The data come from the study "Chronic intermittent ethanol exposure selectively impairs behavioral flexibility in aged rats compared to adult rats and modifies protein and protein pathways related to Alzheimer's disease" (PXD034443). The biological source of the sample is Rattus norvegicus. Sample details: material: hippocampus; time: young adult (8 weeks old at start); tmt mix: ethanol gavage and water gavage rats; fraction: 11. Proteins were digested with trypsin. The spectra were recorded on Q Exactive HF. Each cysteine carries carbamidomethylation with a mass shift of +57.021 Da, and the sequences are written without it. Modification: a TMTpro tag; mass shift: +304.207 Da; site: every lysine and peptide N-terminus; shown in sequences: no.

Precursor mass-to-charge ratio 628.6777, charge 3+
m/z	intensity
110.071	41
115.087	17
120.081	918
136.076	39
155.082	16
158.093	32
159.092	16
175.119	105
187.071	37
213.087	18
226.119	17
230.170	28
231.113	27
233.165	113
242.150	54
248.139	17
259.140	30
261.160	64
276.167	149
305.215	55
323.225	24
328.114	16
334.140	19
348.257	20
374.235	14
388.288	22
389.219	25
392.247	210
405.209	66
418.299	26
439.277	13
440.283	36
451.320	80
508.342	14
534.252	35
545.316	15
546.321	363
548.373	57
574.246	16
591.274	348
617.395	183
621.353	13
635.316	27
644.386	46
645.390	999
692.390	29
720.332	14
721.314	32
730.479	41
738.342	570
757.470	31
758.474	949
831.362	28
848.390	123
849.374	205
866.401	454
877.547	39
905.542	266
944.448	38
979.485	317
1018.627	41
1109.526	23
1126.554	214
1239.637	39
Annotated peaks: 120.081 -> imm(F) | 155.082 -> int(PG) | 158.093 -> y(1)-NH3 | 175.119 -> y(1) | 187.071 -> int(GE) | 233.165 -> int(LF-CO) | 242.150 -> int(LQ) | 259.140 -> y(2)-NH3 | 261.160 -> int(LF) | 276.167 -> y(2) | 305.215 -> intact tag | 334.140 -> int(FGE) | 389.219 -> int(FLQ) | 392.247 -> b(1) | 405.209 -> y(3) | 534.252 -> y(4) | 546.321 -> b(3) | 574.246 -> y(5)-NH3 | 591.274 -> y(5) | 617.395 -> a(4) | 645.390 -> b(4) | 720.332 -> y(6)-H2O | 721.314 -> y(6)-NH3 | 730.479 -> a(5) | 738.342 -> y(6) | 758.474 -> b(5) | 848.390 -> y(7)-H2O | 849.374 -> y(7)-NH3 | 866.401 -> y(7) | 877.547 -> a(6) | 905.542 -> b(6) | 979.485 -> y(8) | 1018.627 -> b(7) | 1109.526 -> y(9)-NH3 | 1126.554 -> y(9) | 1239.637 -> y(10)
Match: SPGVLFLQFGEETR
How sure: very strong, 99%
Close rivals: n/a
Monoisotopic mass: 1883.0114 Da | Precursor mass error: -0.0 ppm | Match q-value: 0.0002